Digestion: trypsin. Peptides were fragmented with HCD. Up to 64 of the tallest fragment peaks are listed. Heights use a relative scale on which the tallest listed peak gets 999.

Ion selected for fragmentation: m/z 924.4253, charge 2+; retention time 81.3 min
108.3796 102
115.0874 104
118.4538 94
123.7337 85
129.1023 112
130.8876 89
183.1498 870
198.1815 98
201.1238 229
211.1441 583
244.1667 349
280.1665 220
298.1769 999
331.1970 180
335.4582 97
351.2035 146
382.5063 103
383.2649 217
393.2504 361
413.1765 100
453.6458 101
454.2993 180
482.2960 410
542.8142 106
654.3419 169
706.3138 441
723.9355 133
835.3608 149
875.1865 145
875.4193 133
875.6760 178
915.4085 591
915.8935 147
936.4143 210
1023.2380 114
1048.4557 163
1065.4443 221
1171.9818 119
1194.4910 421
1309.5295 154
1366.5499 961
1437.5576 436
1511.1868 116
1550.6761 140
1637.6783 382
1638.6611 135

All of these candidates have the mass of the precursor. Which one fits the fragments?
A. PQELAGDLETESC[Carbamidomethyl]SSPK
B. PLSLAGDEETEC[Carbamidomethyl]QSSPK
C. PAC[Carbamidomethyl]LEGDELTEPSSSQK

Answer: B
Matched fragment ions of the b and y series: 2 for A, 16 for B and 0 for C.

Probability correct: 99%
Annotation: 129.1023 -> y_1-H2O, 183.1498 -> a_2, 201.1238 -> internal LS, 211.1441 -> b_2, 244.1667 -> y_2, 280.1665 -> b_3-H2O, 298.1769 -> b_3, 331.1970 -> y_3, 393.2504 -> b_4-H2O, 454.2993 -> a_5, 482.2960 -> b_5, 654.3419 -> b_7, 706.3138 -> y_6, 835.3608 -> y_7, 915.4085 -> parent-H2O++, 915.8935 -> parent-NH3++, 936.4143 -> y_8, 1065.4443 -> y_9, 1194.4910 -> y_10, 1309.5295 -> y_11, 1366.5499 -> y_12, 1437.5576 -> y_13, 1550.6761 -> y_14, 1637.6783 -> y_15